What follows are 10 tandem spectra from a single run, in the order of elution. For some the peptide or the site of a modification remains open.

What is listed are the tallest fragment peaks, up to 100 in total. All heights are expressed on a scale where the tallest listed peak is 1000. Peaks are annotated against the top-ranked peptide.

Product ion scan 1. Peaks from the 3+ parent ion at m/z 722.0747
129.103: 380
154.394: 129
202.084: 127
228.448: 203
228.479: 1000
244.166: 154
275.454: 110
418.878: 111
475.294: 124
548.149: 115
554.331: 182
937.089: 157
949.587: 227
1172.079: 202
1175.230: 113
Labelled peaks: 244.166 y2 +PK | 554.331 y6 | 949.587 y10 | 475.294 y10^2 | 202.084 b2 +NS | 129.103 y1-H2O
First choice: NSSNKPAVTTKSPAVKPAAAPK - tentative

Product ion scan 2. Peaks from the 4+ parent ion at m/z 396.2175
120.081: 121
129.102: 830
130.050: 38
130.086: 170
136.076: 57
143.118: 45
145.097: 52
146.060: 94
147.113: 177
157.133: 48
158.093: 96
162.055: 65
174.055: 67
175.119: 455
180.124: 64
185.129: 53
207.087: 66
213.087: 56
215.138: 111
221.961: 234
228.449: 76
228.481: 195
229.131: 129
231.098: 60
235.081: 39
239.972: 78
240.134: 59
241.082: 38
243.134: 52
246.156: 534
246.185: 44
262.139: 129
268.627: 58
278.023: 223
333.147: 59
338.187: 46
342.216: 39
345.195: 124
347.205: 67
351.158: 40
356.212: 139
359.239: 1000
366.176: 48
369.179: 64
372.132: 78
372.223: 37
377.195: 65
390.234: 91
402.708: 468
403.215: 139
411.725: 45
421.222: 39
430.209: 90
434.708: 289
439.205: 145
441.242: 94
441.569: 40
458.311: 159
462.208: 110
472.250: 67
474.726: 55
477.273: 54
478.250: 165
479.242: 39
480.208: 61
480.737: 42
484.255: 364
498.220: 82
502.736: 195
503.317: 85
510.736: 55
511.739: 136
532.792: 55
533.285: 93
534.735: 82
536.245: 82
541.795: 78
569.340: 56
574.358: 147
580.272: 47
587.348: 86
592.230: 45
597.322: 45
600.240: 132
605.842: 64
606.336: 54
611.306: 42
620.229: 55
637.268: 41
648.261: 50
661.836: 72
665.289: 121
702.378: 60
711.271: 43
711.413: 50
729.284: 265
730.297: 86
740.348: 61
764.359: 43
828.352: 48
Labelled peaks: 147.113 y1 +K | 262.139 y2 +D | 390.234 y3 +K | 503.317 y4 +L | 574.358 y5 +A | 711.413 y6 +H | 356.212 y6^2 | 477.273 y8^2 +IE | 541.795 y9^2 +E | 605.842 y10^2 +K | 243.134 b2 +IE | 129.102 y1-H2O | 130.086 y1-NH3 | 372.223 y3-H2O | 347.205 y6-H2O^2 | 411.725 y7-H2O^2 | 532.792 y9-H2O^2 | 533.285 y9-NH3^2 | 597.322 y10-NH3^2 | 611.306 b5-H2O | 215.138 a2
First choice: IEEKEIEHALKDK - fairly confident
Molecular formula: C69H116N18O24 | Bonds covered: 10 of 12 | Order taken from the database: I1-E2, I6-E7

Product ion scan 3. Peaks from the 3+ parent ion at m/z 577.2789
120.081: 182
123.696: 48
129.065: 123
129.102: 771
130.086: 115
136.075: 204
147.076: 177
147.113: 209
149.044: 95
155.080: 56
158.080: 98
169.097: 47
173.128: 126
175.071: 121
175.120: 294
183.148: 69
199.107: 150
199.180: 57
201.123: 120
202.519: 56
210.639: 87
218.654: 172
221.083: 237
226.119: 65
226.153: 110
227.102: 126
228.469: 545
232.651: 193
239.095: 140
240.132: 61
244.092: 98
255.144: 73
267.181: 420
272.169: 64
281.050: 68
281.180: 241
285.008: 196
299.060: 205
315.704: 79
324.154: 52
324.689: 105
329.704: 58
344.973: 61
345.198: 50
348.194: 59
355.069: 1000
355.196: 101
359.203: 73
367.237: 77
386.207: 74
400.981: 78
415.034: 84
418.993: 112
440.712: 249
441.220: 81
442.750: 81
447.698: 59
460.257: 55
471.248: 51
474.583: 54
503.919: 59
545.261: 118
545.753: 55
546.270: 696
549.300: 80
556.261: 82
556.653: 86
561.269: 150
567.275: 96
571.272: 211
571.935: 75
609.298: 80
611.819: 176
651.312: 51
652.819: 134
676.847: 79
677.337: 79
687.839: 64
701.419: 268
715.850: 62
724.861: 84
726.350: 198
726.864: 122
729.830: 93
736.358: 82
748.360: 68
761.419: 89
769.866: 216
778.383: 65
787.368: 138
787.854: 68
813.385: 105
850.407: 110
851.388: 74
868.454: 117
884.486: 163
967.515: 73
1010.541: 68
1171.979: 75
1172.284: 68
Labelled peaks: 175.120 y1 +R | 272.169 y2 +P | 359.203 y3 +S | 609.298 y5 +SY | 440.712 y7^2 +RD | 778.383 y13^2 | 175.071 b2 +SS | 850.407 b8 | 561.269 b10^2 +RD | 729.830 b13^2 +SYS | 255.144 y2-NH3 | 652.819 y11-NH3^2 | 726.350 y12-NH3^2 | 769.866 y13-NH3^2 | 813.385 y14-NH3^2 | 244.092 b3-H2O | 147.076 a2 | 571.272 precursor-H2O^3 | 120.081 imm F | 136.075 imm Y
First choice: SSSFGRIDRDSYSPR - fairly confident
Molecular formula: C72H112N24O26 | Bonds covered: 6 of 14 | Order taken from the database: S3-D8, R9-D10, S11-Y12

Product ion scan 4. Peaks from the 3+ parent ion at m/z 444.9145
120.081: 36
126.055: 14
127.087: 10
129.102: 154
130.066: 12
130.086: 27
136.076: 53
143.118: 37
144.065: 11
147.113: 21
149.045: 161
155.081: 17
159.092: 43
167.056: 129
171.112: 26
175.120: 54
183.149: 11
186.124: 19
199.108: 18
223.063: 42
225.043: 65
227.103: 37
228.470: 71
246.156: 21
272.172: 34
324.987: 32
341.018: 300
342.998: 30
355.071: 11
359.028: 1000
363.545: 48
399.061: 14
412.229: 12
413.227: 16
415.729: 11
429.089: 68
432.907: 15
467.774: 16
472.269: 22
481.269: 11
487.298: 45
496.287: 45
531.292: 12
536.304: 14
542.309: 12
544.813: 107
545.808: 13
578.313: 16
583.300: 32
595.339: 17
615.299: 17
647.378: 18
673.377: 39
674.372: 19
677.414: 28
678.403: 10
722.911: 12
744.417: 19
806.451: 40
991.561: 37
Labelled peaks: 147.113 y1 +K | 677.414 y5 | 806.451 y6 +E | 467.774 y7^2 +K | 991.561 y8 +G | 496.287 y8^2 | 544.813 y9^2 +P | 363.545 y9^3 | 595.339 y10^2 +T | 144.065 b1 +[+42.0106]-T | 129.102 y1-H2O | 130.086 y1-NH3 | 536.304 y9-NH3^2 | 227.103 b2-H2O | 120.081 imm F
First choice: [+42.0106]-TTPGKENFRLK - fairly confident
Molecular formula: C59H97N17O18 | Bonds covered: 7 of 10 | Order taken from the database: N7-L10

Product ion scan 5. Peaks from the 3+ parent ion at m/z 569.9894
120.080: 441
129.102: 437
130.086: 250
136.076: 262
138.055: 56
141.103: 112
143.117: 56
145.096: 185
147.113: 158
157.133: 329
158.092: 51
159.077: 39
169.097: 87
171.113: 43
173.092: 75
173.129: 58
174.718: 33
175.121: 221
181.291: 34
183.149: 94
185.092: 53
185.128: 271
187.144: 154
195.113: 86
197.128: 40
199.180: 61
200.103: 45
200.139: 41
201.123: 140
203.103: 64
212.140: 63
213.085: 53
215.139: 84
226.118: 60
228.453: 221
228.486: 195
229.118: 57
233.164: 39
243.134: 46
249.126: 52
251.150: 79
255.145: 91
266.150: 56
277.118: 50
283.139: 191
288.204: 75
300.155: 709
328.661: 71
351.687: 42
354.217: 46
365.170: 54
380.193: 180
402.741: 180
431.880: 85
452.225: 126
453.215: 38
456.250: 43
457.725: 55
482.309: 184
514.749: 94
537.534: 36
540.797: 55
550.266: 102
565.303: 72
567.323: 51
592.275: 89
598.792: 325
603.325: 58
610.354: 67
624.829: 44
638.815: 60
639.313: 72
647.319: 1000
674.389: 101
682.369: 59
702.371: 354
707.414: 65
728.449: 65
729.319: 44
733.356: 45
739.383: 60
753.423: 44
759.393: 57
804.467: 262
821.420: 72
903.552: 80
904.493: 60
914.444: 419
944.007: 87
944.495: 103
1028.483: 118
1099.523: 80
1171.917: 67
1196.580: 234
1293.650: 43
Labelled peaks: 175.121 y1 +R | 482.309 y4 +PLP | 707.414 y6 +PQ | 354.217 y6^2 | 804.467 y7 +P | 402.741 y7^2 | 903.552 y8 +V | 674.389 y12^2 | 753.423 y14^2 +TG | 203.103 b2 +TT | 904.493 b9 | 158.092 y1-NH3 | 255.145 y2-NH3 | 185.092 b2-H2O | 540.797 b11-H2O^2
First choice: TTTGPPHLVPPQPLPR - fairly confident
Molecular formula: C78H126N22O21 | Bonds covered: 7 of 15 | Order taken from the database: T3-G4, P5-L8, P11-Q12, P13-P15
Probable co-eluting peptide: IADLPPANPDHIGGYR, 3+, precursor 569.29. Ions: 185.128 b2 | 300.155 b3 | 452.225 y4 | 702.371 y6 | 914.444 y8 | 1099.523 y10 | 1196.580 y11

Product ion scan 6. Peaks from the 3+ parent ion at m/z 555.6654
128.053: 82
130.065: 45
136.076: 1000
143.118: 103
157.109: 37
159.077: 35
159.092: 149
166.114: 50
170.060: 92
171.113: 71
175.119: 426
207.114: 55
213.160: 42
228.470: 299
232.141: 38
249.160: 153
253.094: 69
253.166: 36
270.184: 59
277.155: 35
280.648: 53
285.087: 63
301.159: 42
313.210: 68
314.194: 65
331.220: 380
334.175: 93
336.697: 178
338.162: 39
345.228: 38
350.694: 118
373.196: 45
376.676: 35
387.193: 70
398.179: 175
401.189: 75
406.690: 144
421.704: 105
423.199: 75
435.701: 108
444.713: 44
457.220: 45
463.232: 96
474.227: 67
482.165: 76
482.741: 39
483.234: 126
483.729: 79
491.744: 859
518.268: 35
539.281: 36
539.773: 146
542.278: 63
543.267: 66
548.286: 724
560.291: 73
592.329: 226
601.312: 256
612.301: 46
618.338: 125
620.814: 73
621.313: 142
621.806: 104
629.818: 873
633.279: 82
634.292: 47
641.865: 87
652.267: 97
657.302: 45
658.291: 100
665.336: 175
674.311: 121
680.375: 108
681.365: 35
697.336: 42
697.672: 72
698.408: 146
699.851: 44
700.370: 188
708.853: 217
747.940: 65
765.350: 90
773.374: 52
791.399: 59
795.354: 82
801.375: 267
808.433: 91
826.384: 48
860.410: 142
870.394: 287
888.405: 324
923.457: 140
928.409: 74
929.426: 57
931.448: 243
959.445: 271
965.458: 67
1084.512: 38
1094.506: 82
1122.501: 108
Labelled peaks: 175.119 y1 +R | 592.329 y10^2 | 641.865 y11^2 +V | 698.408 y12^2 +L | 747.940 y13^2 +V | 171.113 b2 +GL | 270.184 b3 +V | 157.109 y1-H2O | 143.118 a2
First choice: GLVLVPSRELAQQVR - fairly confident
Molecular formula: C73H129N23O21 | Bonds covered: 5 of 14 | Order taken from the database: G1-L2, P6-V14

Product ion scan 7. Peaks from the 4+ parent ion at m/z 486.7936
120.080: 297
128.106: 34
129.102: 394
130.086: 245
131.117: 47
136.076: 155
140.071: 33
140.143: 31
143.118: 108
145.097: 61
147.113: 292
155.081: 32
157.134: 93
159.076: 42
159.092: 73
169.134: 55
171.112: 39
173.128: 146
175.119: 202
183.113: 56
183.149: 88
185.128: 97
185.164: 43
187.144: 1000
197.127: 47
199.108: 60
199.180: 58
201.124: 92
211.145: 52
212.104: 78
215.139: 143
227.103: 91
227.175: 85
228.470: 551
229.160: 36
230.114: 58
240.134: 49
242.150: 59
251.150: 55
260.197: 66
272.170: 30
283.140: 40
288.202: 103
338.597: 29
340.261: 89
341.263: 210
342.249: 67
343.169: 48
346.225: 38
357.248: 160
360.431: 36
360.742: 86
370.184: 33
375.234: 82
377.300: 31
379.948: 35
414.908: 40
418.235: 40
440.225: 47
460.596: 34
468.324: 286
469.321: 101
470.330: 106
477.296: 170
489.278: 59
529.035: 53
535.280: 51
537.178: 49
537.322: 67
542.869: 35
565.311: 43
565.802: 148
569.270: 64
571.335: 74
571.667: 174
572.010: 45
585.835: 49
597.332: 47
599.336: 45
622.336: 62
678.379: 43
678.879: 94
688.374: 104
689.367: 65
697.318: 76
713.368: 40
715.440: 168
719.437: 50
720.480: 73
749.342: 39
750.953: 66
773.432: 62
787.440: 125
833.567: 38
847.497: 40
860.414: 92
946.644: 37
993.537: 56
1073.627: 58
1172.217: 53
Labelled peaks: 147.113 y1 +K | 260.197 y2 +I | 357.248 y3 +P | 470.330 y4 +L | 720.480 y6 +HL | 360.742 y6^2 | 833.567 y7 +I | 946.644 y8 +L | 715.440 y12^2 | 477.296 y12^3 | 750.953 y13^2 +A | 215.139 b2 +TL | 129.102 y1-H2O | 130.086 y1-NH3 | 197.127 b2-H2O | 187.144 a2
First choice: TLQTAPEKELIHLLPIK - confident
Molecular formula: C90H154N22O25 | Bonds covered: 10 of 16 | Order taken from the database: T1-L2, Q3-T4, P6-E9, H12-L13

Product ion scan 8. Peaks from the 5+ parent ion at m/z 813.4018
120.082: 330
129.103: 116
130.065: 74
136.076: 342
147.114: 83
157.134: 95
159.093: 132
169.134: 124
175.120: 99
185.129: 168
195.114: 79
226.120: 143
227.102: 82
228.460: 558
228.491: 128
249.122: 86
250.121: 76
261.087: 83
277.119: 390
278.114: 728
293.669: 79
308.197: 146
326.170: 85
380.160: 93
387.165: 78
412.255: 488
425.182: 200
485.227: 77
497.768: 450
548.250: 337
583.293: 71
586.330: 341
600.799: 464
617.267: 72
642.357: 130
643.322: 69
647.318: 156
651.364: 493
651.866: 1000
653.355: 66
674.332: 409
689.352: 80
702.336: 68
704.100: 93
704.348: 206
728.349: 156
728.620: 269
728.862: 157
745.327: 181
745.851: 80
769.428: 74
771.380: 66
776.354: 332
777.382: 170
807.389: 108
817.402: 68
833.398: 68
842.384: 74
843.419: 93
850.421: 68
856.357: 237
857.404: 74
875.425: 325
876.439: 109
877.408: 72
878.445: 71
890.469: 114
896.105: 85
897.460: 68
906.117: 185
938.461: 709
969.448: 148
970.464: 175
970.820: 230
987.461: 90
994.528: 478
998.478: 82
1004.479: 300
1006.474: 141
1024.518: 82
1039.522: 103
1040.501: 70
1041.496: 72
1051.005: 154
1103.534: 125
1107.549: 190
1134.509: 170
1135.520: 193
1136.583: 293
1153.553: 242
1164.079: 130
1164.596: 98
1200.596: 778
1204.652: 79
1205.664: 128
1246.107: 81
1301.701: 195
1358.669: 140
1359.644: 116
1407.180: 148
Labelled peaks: 147.114 y1 +K | 586.330 y5 | 293.669 y5^2 | 843.419 y7 +QE | 878.445 y14^2 | 1051.005 y17^2 +SEE | 1107.549 y18^2 +L | 1164.079 y19^2 +L | 1358.669 y22^2 +PEY | 906.117 y22^3 | 1407.180 y23^2 +P | 938.461 y23^3 | 970.820 y24^3 +P | 185.129 b2 +LA | 1039.522 b10 | 1153.553 b11 +N | 674.332 b13^2 +PP | 129.103 y1-H2O | 998.478 y16-H2O^2 | 157.134 a2 | 387.165 internal AWE | 136.076 imm Y | 159.093 imm W
First choice: LALPGHAESYNPPPEYLLSEEERLAWEQQEPGERK - fairly confident
Molecular formula: C181H272N48O59 | Bonds covered: 12 of 34 | Order taken from the database: L1-A2, L3-Y10, P14-Y16, S19-E21, E22-Q28, Q29-E30, P31-R34
Probable co-eluting peptide: YNFPVEVEVPM[+15.9949]ER, 2+, precursor 812.89. Ions: 175.120 y1 | 278.114 b2 | 425.182 b3 | 548.250 y4 | 647.318 y5 | 875.425 y7 | 1004.479 y8 | 1200.596 y10

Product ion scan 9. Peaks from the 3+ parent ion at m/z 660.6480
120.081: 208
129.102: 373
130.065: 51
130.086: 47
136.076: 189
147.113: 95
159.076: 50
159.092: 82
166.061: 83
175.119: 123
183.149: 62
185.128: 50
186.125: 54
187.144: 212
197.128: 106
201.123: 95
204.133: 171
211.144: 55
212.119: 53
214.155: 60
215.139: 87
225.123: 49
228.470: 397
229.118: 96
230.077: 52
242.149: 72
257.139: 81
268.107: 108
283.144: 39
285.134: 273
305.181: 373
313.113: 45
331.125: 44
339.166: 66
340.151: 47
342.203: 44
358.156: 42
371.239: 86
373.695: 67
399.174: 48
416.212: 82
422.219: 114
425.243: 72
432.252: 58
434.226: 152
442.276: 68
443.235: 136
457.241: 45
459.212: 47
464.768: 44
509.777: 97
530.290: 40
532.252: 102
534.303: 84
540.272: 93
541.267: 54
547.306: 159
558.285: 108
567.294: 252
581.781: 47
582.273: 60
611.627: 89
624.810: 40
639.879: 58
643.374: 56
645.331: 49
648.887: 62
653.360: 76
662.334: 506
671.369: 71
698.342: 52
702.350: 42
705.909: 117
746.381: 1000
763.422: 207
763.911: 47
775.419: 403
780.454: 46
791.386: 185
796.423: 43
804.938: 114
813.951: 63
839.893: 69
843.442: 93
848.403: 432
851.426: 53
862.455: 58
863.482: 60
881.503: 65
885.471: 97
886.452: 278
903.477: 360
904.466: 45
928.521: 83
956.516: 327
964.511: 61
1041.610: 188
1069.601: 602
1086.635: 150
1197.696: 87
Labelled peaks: 175.119 y1 +R | 442.276 y4 +PLG | 862.455 y7 +AWY | 509.777 y8^2 +R | 567.294 y9^2 +D | 624.810 y10^2 +D | 698.342 y11^2 +F | 791.386 y12^2 +W | 848.403 y13^2 +N | 611.627 y14^3 +H | 285.134 b2 +FH | 399.174 b3 +N | 558.285 y9-H2O^2 | 839.893 y13-NH3^2 | 358.156 b5-NH3^2 | 257.139 a2 | 120.081 imm F | 136.076 imm Y | 159.092 imm W
First choice: FHNWFDDRAWYPLGR - confident
Molecular formula: C95H122N26O22 | Bonds covered: 10 of 14 | Order taken from the database: A9-Y11, P12-G14
Probable co-eluting peptide: TIRYPDPLIKVNDTIQIDLETGK, 4+, precursor 661.37. Ions: 147.113 y1 | 204.133 y2 | 215.139 b2 | 305.181 y3 | 371.239 b3 | 434.226 y4 | 534.303 b4 | 547.306 y5 | 662.334 y6 | 746.381 b6 | 775.419 y7 | 903.477 y8 | 956.516 b8 | 1069.601 b9 | 1197.696 b10

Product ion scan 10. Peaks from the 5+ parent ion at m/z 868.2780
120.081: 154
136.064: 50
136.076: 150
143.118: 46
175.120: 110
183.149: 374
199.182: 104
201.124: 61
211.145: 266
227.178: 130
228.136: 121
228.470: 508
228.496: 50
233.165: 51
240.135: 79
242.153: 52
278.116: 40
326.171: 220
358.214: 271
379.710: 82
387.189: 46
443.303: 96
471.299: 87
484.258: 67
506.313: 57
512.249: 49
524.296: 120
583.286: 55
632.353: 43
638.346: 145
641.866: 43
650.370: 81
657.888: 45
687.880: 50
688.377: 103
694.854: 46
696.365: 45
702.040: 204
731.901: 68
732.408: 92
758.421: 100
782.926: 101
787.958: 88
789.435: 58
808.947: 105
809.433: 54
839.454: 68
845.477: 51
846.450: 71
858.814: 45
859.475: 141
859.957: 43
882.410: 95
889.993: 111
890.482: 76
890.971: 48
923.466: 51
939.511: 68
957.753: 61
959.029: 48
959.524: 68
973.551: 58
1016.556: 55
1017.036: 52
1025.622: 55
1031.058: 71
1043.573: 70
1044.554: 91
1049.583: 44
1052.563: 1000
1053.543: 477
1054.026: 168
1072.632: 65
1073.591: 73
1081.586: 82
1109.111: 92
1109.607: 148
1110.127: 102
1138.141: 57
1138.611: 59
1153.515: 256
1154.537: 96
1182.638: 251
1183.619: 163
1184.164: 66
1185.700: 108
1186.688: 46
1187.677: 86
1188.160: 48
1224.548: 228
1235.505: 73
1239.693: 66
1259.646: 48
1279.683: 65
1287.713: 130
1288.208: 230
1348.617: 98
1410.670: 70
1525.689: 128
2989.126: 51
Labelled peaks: 175.120 y1 +R | 782.926 y13^2 | 839.454 y14^2 +I | 889.993 y15^2 +T | 939.511 y16^2 +V | 1052.563 y18^2 +PE | 702.040 y18^3 | 1109.111 y19^2 +L | 1182.638 y20^2 +F | 1287.713 y22^2 +PI | 858.814 y22^3 | 227.178 b2 +LL | 973.551 b8 | 1185.700 b10 +VL | 650.370 b11^2 +N | 731.901 b12^2 +Y | 1053.543 y8-NH3 | 1043.573 y18-H2O^2 | 641.866 b11-NH3^2 | 199.182 a2 | 242.153 internal IGA | 326.171 internal PEV | 358.214 internal PIF | 471.299 internal IPIF | 120.081 imm F | 136.076 imm Y | 732.408 b12^2+i | 1109.607 y19^2+i | 1288.208 y22^2+i
First choice: LLVQDKFEVLNYTSIPIFLPEVTIGAHQTDRVLHQFR - fairly confident
Molecular formula: C201H314N52O55 | Bonds covered: 14 of 36 | Order taken from the database: V3-E8, V9-L10, T13-I15, P16-I17, P20-E21, G25-F36

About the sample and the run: The specimen is from Homo sapiens. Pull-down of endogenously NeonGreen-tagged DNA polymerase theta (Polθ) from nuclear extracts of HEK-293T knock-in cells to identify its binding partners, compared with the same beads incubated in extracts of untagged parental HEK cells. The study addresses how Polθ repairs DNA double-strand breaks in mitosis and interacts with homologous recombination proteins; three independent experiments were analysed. Sample conditions: strain: HEK-293T; material: nuclear extract; extract: mNeonGreen-Trap immunoprecipitation. Proteolysis was carried out with trypsin. Instrument and fragmentation method: Orbitrap Exploris 480, HCD.